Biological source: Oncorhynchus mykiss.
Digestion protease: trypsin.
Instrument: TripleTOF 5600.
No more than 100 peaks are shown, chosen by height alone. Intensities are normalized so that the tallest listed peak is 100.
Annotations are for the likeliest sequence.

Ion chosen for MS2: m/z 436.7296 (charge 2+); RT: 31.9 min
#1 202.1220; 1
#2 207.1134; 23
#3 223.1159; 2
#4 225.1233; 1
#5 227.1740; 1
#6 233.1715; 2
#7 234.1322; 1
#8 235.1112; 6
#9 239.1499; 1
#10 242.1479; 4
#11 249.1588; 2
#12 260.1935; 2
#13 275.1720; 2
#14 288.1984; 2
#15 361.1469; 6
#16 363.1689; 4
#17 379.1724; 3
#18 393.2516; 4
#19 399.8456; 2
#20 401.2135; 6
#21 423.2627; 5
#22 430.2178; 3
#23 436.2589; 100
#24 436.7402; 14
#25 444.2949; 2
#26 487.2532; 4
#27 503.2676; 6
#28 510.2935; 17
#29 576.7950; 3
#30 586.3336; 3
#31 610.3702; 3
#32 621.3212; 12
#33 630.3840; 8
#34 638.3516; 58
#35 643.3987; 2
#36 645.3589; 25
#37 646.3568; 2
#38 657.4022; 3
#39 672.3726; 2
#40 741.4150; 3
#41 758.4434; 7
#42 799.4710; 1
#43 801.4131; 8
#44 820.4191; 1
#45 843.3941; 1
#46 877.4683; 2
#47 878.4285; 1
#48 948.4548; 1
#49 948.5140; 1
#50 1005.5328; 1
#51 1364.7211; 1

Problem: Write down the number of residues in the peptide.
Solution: 7 residues.

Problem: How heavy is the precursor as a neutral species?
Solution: Computed: 871.445 Da. Method: (m/z − 1.00728) × 2.

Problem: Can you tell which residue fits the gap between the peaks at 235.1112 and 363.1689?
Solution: Observed 128.0577, residue mass 128.0586, matched to glutamine (Q).

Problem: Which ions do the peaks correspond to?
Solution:
260.1935	y2 +IK
423.2627	y3 +Y
510.2935	y4 +S
638.3516	y5 +Q
801.4131	y6 +Y
401.2135	y6++
235.1112	b2 +AY
363.1689	b3 +Q
621.3212	y5-NH3
207.1134	a2

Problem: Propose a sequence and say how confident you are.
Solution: AYQSYIK, probability 0.98